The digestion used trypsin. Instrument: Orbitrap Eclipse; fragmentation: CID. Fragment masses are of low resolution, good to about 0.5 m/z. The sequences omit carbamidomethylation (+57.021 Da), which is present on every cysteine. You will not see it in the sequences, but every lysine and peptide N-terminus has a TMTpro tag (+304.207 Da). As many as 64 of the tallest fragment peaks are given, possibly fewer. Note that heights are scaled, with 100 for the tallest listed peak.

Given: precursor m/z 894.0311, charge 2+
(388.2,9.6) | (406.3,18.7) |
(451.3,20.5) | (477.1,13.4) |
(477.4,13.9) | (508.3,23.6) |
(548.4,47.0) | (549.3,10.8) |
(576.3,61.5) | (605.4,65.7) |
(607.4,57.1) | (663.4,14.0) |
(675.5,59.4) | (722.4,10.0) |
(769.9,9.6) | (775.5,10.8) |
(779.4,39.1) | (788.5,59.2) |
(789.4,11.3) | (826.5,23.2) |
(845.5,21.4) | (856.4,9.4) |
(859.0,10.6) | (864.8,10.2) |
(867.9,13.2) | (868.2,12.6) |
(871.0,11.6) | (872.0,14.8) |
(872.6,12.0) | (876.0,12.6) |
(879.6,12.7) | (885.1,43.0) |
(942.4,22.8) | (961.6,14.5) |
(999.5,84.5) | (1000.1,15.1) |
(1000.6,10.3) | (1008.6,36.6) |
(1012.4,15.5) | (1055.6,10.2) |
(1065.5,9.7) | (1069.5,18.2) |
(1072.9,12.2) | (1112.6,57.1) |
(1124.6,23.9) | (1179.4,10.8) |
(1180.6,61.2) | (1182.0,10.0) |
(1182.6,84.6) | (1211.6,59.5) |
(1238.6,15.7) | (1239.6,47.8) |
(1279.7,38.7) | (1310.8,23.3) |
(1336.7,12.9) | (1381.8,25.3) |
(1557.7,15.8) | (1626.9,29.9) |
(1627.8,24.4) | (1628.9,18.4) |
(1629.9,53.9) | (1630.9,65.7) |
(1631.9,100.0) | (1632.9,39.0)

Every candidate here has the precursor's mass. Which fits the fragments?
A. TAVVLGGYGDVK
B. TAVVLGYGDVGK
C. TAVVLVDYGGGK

(B)
Matched b and y ion counts: 17 for A, 22 for B and 14 for C.

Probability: 0.99
Interpreted peaks:
y1	451.3
y2	508.3
y3	607.4
y4	722.4
y5	779.4
y6	942.4
y7	999.5
y8	1112.6
y9	1211.6
y10	1310.8
y11	1381.8
b1	406.3
b2	477.4
b3	576.3
b4	675.5
b5	788.5
b6	845.5
b7	1008.6
b8	1065.5
b9	1180.6
b10	1279.7
b11	1336.7
a3	548.4
parent-H2O^2+	885.1
b5 isotope	789.4